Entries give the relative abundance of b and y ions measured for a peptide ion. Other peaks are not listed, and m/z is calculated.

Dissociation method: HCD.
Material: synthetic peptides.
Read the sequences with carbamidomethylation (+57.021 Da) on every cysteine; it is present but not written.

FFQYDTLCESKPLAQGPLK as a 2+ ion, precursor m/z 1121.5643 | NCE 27
295.144 13 b2
357.250 11 y3
414.271 47 y4
423.203 37 b3
542.330 17 y5
586.266 9 b4
613.367 21 y6
701.293 16 b5
720.898 5 y13^2
771.421 28 y14^2
802.341 21 b6
823.504 100 y8
828.935 18 y15^2
910.467 38 y16^2
915.425 21 b7
951.599 21 y9
974.496 50 y17^2
1038.631 41 y10
1048.030 16 y18^2
1048.511 17 b18^2
1075.455 12 b8
1167.673 26 y11
1204.498 13 b9
1327.704 68 y12
1419.625 14 b11
1440.788 28 y13
1541.836 32 y14
1629.762 7 b13
1656.863 22 y15
1819.926 13 y16
1828.857 8 b15

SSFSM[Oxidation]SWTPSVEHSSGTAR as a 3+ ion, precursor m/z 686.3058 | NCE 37
175.071 11 b2
175.119 12 y1
246.156 3 y2
322.140 2 b3
358.178 14 y7^2
404.225 8 y4
422.699 3 y8^2
472.233 9 y9^2
491.257 19 y5
515.749 14 y10^2
564.276 64 y11^2
578.289 42 y6
614.799 22 y12^2
715.348 53 y7
844.391 38 y8
943.459 11 y9
1030.491 23 y10
1127.544 100 y11
1228.592 16 y12
1414.671 3 y13

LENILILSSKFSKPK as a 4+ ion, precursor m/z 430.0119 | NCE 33
147.113 11 y1
243.134 32 b2
244.166 46 y2
357.177 100 b3
367.732 10 y6^2
372.261 5 y3
411.248 12 y7^2
454.764 64 y8^2
459.293 14 y4
470.261 52 b4
511.306 72 y9^2
535.319 2 y14^3
567.848 31 y10^2
583.345 15 b5
606.361 38 y5
624.390 4 y11^2
673.390 1 b12^2
696.429 2 b6
734.456 9 y6
821.488 13 y7
908.520 29 y8
1021.604 6 y9

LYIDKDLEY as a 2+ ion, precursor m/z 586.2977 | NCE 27
182.081 78 y1
277.155 100 b2
311.124 4 y2
390.239 4 b3
448.224 3 y7^2
495.761 2 b8^2
505.266 3 b4
529.756 2 y8^2
633.361 2 b5
667.330 8 y5
748.388 9 b6
782.357 30 y6
861.472 10 b7
895.441 83 y7
990.514 21 b8
1058.504 18 y8

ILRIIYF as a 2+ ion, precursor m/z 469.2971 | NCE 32
166.086 84 y1
227.175 5 b2
248.684 4 b4^2
329.150 25 y2
383.277 31 b3
496.361 37 b4
609.445 100 b5
711.419 20 y5
772.508 51 b6
824.503 19 y6

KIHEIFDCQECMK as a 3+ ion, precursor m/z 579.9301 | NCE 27
147.113 45 y1
242.186 10 b2
254.648 10 b4^2
278.153 18 y2
311.190 27 b5^2
379.245 23 b3
384.724 62 b6^2
428.162 40 y6^2
438.184 38 y3
442.237 100 b7^2
485.675 12 y7^2
508.288 35 b4
522.253 34 b8^2
559.209 36 y8^2
567.227 78 y4
586.282 24 b9^2
621.372 74 b5
650.803 24 b10^2
695.285 68 y5
730.818 15 b11^2
748.802 18 y11^2
768.440 33 b6
855.316 96 y6
883.467 41 b7
970.343 88 y7
1043.498 12 b8
1117.411 36 y8

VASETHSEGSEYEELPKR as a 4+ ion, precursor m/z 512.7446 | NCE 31
171.113 37 b2
175.119 19 y1
200.637 10 y3^2
257.179 13 y4^2
258.145 1 b3
303.214 4 y2
321.700 9 y5^2
386.222 10 y6^2
400.267 100 y3
467.753 21 y7^2
513.351 48 y4
520.914 13 y13^3
532.275 3 y8^2
554.597 16 y14^3
597.611 5 y15^3
604.301 10 y10^2
626.622 68 y16^3
642.393 75 y5
650.301 59 y17^3
668.823 5 y11^2
712.326 21 b7
771.436 55 y6
780.868 20 y13^2
831.392 7 y14^2
895.913 3 y15^2
934.499 23 y7
939.429 5 y16^2
1063.542 4 y8
1114.465 1 b11
1207.595 2 y10